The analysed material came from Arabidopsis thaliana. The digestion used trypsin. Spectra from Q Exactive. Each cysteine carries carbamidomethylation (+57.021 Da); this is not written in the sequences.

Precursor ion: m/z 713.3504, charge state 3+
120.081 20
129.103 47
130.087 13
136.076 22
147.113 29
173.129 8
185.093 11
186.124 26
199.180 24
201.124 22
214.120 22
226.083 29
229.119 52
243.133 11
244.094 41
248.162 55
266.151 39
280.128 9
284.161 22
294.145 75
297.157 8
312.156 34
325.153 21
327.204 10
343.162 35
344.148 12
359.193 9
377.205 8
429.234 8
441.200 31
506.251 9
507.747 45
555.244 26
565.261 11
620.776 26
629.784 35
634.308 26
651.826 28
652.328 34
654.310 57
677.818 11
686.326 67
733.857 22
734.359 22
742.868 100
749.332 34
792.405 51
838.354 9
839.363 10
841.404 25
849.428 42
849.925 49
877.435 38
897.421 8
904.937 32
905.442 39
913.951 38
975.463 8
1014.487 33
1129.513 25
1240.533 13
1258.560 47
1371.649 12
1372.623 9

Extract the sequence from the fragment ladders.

The precursor at m/z 713.3504, charge 3+, has a neutral mass of 2137.029 Da.

Reading from the C-terminal end, the y series starts at water plus a proton (19.018):
y1 147.113: +128.095 = K
y2 248.162: +101.049 = T
y3 377.205: +129.043 = E
y4 506.251: +129.046 = E
y5 634.308: +128.057 = Q
y6 749.332: +115.024 = D
y7 877.435: +128.103 = K
y8 1014.487: +137.052 = H
y9 1129.513: +115.026 = D
y10 1258.560: +129.047 = E
y11 1371.649: +113.089 = L/I
How far from the last y ion to MH+? 766.39 = a gap, not read here

With a proton (1.007) as the starting point, the b ladder from the N-terminus reads:
b? 312.156: +311.149 = a gap, not read here
b? 441.200: +129.044 = E
b? 555.244: +114.044 = N
b? 654.310: +99.066 = V

Joining the ladders at b 654.310 and y 1371.649: 113.08 = L/I

These steps get as far as (311.149 Da)ENVLLEDHKDQEETK, leaving the gaps open. Any L could be I.

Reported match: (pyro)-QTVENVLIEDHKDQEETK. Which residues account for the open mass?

(pyro)-QTV weighs 311.148, for the gap of 311.149.
Total: 2137.018 Da calculated, 2137.029 Da from the precursor.

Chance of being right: 0.99
Fragment assignments: y_1-H2O (129.10) | y_1-NH3 (130.09) | y_1 (147.11) | internal TV-CO (173.13) | a_2 (185.09) | internal NV-CO (186.12) | internal TV (201.12) | internal NV (214.12) | internal EN-H2O (226.08) | internal VE (229.12) | internal IE (243.13) | internal EN (244.09) | y_2 (248.16) | a_3 (284.16) | b_3-H2O (294.15) | b_3 (312.16) | internal VEN-H2O (325.15) | internal NVL (327.20) | internal VEN (343.16) | y_3-H2O (359.19) | y_3 (377.21) | b_4 (441.20) | y_4 (506.25) | y_8 2+ (507.75) | b_5 (555.24) | y_9 2+ (565.26) | y_10-H2O 2+ (620.78) | y_10 2+ (629.78) | y_5 (634.31) | b_6 (654.31) | y_11-NH3 2+ (677.82) | y_11 2+ (686.33) | y_12-H2O 2+ (733.86) | y_12-NH3 2+ (734.36) | y_12 2+ (742.87) | y_6 (749.33) | y_13 2+ (792.41) | y_14 2+ (849.43) | y_14 2+ M+1 (849.93) | y_7 (877.44) | y_15-H2O 2+ (904.94) | y_15-NH3 2+ (905.44) | y_15 2+ (913.95) | y_8 (1014.49) | y_9 (1129.51) | y_10-H2O (1240.53) | y_10 (1258.56) | y_11 (1371.65)